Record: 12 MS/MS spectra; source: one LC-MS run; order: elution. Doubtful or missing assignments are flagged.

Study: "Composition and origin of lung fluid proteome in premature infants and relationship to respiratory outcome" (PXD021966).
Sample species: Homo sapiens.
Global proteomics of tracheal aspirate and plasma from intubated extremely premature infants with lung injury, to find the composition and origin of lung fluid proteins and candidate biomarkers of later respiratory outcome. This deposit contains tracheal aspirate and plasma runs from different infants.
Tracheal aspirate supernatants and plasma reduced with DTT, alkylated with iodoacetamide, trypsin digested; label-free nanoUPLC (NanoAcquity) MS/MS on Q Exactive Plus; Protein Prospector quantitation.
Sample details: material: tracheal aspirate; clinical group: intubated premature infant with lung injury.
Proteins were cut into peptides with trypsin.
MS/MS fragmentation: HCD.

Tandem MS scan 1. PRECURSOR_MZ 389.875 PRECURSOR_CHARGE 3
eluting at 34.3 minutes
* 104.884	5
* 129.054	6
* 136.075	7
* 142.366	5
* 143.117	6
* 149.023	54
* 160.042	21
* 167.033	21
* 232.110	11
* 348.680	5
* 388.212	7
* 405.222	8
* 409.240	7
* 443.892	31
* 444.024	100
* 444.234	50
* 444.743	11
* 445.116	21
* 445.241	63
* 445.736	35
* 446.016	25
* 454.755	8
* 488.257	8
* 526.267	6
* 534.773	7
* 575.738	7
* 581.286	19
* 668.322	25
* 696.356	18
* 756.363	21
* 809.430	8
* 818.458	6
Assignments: 488.257 y4, 696.356 y6, 348.680 y6(2+), 809.430 y7, 405.222 y7(2+), 454.755 y8(2+), 534.773 y9(2+), 232.110 a2
Peptide candidates:
* VC[Carbamidomethyl]VLAHHFGK (80%)

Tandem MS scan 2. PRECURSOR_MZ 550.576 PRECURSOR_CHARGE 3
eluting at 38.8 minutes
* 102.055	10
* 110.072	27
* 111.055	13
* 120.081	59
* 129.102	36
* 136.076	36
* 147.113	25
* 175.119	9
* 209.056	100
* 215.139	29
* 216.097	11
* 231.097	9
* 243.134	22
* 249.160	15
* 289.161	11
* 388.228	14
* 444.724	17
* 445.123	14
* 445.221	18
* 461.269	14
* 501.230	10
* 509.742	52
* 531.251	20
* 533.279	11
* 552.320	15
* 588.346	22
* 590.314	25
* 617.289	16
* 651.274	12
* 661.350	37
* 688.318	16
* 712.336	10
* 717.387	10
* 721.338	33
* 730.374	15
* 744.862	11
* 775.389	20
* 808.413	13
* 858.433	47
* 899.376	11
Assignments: 147.113 y1, 461.269 y4, 590.314 y5, 661.350 y6, 808.413 y7, 721.338 y12(2+), 209.056 b2, 129.102 y1-18, 712.336 y12-18(2+), 102.055 E immonium, 120.081 F immonium
Peptide candidates:
* ADDKETC[Carbamidomethyl]FAEEGKK and a sodium ion in place of a proton (+21.982 Da), position not fixed by the fragments (40%)

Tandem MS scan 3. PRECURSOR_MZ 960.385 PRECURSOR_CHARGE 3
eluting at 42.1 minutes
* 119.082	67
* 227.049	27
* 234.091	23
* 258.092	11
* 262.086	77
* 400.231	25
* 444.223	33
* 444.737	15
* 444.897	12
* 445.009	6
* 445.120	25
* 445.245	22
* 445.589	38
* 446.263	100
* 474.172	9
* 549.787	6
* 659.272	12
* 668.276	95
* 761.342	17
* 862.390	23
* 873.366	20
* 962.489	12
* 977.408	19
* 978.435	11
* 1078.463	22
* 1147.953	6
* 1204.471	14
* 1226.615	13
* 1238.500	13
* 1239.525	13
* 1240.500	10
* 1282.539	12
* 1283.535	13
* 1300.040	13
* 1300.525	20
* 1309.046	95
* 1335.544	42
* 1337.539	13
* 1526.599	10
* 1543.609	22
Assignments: 400.231 y3, 761.342 y6, 862.390 y7, 977.408 y8, 1078.463 y9, 1238.500 y10, 1335.544 y11, 668.276 y11(2+), 1309.046 y22(2+), 262.086 b2, 1239.525 b10, 1543.609 b13, 659.272 y11-18(2+), 1300.040 y22-18(2+), 1300.525 y22-17(2+), 1526.599 b13-17, 234.091 a2, 258.092 int(C[Carbamidomethyl]P)
Peptide candidates:
* TC[Carbamidomethyl]PLNMQHQEC[Carbamidomethyl]GSPC[Carbamidomethyl]TDTC[Carbamidomethyl]SNPQR with an M+1 precursor (85%)
PTMs: carbamidomethylation on C2, carbamidomethylation on C11, carbamidomethylation on C15 and carbamidomethylation on C19

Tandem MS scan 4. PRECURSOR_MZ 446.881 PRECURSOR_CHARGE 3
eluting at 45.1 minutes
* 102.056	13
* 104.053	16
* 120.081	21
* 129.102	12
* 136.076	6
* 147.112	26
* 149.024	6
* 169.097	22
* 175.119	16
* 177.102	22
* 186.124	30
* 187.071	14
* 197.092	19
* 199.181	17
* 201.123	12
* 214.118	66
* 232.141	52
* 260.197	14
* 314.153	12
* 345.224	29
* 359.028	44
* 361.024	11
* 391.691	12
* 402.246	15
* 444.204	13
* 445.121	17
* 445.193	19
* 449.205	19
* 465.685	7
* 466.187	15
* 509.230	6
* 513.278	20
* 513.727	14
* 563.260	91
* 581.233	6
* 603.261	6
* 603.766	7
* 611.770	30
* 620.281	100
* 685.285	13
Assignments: 175.119 y1, 232.141 y2, 345.224 y3, 391.691 y8(2+), 449.205 y9(2+), 513.727 y10(2+), 563.260 y11(2+), 620.281 y12(2+), 214.118 b2, 611.770 y12-17(2+), 197.092 b2-17, 186.124 a2, 187.071 int(DA), 102.056 E immonium
Peptide candidates:
* VNVEDAGGETLGR with a sodium ion in place of a proton (+21.982 Da); the site is not settled (90%)

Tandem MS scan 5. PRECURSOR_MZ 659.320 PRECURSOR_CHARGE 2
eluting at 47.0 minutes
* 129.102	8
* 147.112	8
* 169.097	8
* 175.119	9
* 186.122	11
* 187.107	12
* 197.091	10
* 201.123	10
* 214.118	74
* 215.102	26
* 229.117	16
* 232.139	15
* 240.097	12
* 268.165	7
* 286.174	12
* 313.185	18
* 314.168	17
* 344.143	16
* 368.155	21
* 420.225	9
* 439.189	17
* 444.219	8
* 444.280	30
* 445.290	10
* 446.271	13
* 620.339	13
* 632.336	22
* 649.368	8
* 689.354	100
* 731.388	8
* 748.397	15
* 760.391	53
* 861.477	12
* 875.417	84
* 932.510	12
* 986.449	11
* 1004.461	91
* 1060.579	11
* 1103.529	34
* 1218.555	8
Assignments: 175.119 y1, 232.139 y2, 446.271 y4, 632.336 y6, 689.354 y7, 760.391 y8, 875.417 y9, 1004.461 y10, 1103.529 y11, 1218.555 y12, 215.102 b2, 314.168 b3, 986.449 y10-18, 197.091 b2-18, 187.107 a2, 286.174 a3, 201.123 int(VE-28), 229.117 int(VE), 344.143 int(N[Deamidated]VE)
Peptide candidates:
* VN[Deamidated]VEDAGGETLGR (75%)
* VNVEDAGGETLGR with an M+1 precursor (20%)

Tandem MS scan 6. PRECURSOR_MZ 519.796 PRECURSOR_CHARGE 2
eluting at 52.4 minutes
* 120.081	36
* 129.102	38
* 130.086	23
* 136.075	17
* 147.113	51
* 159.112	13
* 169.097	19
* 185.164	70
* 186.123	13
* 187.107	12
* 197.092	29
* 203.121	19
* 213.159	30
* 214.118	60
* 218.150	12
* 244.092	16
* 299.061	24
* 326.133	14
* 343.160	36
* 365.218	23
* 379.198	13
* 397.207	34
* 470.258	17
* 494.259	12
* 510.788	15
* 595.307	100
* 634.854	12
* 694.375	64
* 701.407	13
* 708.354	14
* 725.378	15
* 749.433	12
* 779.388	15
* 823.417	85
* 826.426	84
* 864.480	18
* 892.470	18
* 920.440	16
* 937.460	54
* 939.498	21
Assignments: 147.113 y1, 725.378 y7, 826.426 y8, 470.258 y9(2+), 213.159 b2, 708.354 b7, 779.388 b8, 892.470 b9, 129.102 y1-18, 130.086 y1-17, 185.164 a2, 864.480 a9, 510.788 prec-18(2+)
Peptide candidates:
* VLTSLGDAIK plus a sodium ion in place of a proton (+21.982 Da), site not determined (90%)

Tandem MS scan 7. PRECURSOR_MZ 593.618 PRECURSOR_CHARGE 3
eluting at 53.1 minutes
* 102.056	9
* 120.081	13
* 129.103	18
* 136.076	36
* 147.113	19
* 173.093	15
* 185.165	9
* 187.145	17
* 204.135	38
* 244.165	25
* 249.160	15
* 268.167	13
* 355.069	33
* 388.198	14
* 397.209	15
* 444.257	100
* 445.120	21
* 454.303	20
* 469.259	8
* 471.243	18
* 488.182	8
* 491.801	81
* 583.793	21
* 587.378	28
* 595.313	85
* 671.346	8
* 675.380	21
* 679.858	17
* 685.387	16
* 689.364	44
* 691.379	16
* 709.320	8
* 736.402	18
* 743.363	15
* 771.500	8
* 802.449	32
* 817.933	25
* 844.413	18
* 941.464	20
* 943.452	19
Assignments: 147.113 y1, 244.165 y2, 454.303 y4, 844.413 y8, 471.243 y9(2+), 709.320 b6, 129.103 y1-18, 102.056 E immonium
Peptide candidates:
* QPEPEQEPGMSDPLPK (90%)
PTMs: none
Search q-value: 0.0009

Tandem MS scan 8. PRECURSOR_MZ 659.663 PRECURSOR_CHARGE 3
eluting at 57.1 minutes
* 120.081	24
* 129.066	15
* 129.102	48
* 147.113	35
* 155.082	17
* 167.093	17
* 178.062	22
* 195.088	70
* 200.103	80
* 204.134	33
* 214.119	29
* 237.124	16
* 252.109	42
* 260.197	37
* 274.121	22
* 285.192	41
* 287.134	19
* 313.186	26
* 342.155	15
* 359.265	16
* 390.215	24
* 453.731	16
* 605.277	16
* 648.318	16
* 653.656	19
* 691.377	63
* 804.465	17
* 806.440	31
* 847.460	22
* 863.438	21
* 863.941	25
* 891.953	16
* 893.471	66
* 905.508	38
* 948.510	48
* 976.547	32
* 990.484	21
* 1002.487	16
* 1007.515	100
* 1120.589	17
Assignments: 147.113 y1, 204.134 y2, 390.215 y3, 691.377 y6, 804.465 y7, 905.508 y8, 976.547 y9, 891.953 y15(2+), 195.088 b2, 342.155 b3, 129.102 y1-18, 167.093 a2, 653.656 prec-18(3+), 120.081 F immonium
Peptide candidates:
* GHFTEEDK[Carbamidomethyl]ATITSLWGK (20%)
* GHFTEE[Carbamidomethyl]DKATITSLWGK (20%)
* GHFTE[Carbamidomethyl]EDKATITSLWGK (20%)
* GHFTEED[Carbamidomethyl]KATITSLWGK (15%)

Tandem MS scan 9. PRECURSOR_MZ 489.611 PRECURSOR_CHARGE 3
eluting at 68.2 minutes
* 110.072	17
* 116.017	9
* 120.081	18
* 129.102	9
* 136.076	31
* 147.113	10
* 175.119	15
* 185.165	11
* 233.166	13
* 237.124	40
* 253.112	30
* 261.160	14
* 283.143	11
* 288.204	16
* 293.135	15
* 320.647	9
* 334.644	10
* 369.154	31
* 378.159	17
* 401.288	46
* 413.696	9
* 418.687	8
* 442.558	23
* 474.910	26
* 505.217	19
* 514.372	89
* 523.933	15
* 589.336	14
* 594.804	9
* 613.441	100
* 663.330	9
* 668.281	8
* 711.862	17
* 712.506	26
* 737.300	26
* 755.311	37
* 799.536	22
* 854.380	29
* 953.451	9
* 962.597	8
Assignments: 175.119 y1, 288.204 y2, 401.288 y3, 514.372 y4, 261.160 b2, 953.451 b8, 233.166 a2, 120.081 F immonium
Peptide candidates:
* FLSQMAFQILLR (85%)
PTMs: none
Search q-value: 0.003

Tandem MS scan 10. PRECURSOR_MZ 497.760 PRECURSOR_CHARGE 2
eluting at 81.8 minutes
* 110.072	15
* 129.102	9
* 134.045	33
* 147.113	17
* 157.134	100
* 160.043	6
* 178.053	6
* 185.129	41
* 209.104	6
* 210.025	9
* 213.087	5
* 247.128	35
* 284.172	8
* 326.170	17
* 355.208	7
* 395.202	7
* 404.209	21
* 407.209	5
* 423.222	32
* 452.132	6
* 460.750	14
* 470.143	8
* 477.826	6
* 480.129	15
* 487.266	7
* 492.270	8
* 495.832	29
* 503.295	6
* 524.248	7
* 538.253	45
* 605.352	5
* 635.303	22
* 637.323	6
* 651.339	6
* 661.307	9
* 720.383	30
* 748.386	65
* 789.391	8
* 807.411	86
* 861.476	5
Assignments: 134.045 y1, 247.128 y2, 213.087 b2, 326.170 b3, 423.222 b4, 538.253 b5, 635.303 b6, 748.386 b7, 861.476 b8, 651.339 y6-18
Peptide candidates:
* DPLPDPLLD (99%)
PTMs: none
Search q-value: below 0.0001

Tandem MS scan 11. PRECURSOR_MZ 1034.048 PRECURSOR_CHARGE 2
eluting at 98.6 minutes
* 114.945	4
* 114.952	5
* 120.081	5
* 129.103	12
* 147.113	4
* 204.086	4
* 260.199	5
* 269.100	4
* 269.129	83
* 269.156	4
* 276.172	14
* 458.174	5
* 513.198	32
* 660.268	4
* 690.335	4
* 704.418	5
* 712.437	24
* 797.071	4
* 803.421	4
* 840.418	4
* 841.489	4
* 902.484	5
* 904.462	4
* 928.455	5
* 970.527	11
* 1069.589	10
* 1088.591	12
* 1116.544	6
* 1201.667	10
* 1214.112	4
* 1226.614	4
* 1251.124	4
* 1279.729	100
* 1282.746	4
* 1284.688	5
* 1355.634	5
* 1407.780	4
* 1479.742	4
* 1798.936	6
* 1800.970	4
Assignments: none
Peptide candidates: no confident match

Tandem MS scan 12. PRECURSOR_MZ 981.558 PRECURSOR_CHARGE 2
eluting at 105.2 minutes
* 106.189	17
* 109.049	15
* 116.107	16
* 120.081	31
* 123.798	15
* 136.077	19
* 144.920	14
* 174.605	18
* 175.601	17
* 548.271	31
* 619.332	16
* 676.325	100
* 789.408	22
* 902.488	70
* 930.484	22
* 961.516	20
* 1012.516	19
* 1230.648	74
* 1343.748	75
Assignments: 548.271 y5, 676.325 y7, 789.408 y8, 902.488 y9, 1230.648 y12, 1343.748 y13, 961.516 b9, 120.081 F immonium
Peptide candidates:
* FSIASLLTQVLLGAGENTK (90%)
PTMs: none
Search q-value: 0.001